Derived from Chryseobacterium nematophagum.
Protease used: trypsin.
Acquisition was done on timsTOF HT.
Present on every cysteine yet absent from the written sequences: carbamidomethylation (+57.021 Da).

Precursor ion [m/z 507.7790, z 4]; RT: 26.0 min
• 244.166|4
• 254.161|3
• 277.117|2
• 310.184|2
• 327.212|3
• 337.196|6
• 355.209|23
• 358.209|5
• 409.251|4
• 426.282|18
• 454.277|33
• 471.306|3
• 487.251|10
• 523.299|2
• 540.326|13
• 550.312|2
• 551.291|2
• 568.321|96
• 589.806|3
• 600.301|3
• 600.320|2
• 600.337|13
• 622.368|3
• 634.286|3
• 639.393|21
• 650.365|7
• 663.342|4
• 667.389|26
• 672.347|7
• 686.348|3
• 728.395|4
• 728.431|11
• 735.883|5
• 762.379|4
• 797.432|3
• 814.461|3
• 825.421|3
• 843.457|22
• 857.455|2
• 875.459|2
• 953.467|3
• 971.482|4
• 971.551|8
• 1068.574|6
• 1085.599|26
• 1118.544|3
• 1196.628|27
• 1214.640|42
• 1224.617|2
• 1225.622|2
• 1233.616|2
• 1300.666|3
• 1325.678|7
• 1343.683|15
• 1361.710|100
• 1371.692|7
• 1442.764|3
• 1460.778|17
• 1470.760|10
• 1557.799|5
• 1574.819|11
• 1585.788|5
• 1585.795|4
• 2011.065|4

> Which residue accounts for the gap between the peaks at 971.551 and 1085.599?
The interval measures 114.048 and matches asparagine (N), residue mass 114.043.

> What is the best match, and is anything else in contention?
RPTVNVFENKN[Deamidated]KIENPK (99%)

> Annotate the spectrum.
ion	m/z
y11	1361.710
b5	568.321
y10	1214.640
b4	454.277
y10-H2O	1196.628
y9	1085.599
b6	667.389
b3	355.209
y7	843.457
a6	639.393
a4	426.282
y12	1460.778
y5	600.337
a5	540.326
y13	1574.819
y6	728.431
y4	487.251
y8	971.551
b6-NH3	650.365
y11-H2O²⁺	672.347
y9-NH3	1068.574
b3-H2O	337.196
y13-NH3	1557.799
y3	358.209
y2	244.166
b7-NH3	797.432
a3	327.212
b2	254.161
b11	1300.666
y12-H2O	1442.764
b7	814.461
b5-NH3	551.291
internal FE	277.117
b5-H2O	550.312

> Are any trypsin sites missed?
Missed cleavage count: 2; located after K10 and K12.